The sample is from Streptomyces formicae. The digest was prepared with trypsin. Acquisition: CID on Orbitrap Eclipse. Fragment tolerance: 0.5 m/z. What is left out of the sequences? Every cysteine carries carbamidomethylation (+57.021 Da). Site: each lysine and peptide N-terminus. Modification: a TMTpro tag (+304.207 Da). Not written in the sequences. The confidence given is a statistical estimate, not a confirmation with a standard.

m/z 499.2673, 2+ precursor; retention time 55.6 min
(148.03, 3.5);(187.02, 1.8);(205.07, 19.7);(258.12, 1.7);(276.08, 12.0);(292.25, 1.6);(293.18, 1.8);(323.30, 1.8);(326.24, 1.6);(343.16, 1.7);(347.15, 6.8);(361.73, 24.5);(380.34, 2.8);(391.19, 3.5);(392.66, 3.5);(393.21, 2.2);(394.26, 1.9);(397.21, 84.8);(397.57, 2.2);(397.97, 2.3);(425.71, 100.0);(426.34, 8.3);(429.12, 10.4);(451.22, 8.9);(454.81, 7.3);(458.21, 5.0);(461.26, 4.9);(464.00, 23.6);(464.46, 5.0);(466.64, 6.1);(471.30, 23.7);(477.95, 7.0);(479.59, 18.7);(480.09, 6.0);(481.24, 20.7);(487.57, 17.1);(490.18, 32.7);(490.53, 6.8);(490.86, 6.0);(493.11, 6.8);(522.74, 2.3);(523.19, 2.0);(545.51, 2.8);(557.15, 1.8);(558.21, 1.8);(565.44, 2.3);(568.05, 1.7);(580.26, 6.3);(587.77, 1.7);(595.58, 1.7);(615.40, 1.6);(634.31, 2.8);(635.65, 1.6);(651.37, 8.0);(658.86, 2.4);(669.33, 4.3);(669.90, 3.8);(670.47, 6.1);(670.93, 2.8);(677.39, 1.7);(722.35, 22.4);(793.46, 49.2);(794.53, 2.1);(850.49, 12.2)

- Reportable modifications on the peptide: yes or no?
  No reportable modification.

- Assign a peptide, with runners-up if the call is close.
  GAFAAAGE
Reliability: firm, 99%
Other contenders: -

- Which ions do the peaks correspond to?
  148.03 y1; 205.07 y2; 276.08 y3; 347.15 y4; 580.26 b3; 651.37 b4; 722.35 b5; 793.46 b6; 850.49 b7; 490.18 precursor-18^2; 794.53 b6 iso1

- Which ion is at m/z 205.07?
  Ion: y2. m/z: 205.07. Corresponds to the last 2 residues (GE), charge 1+.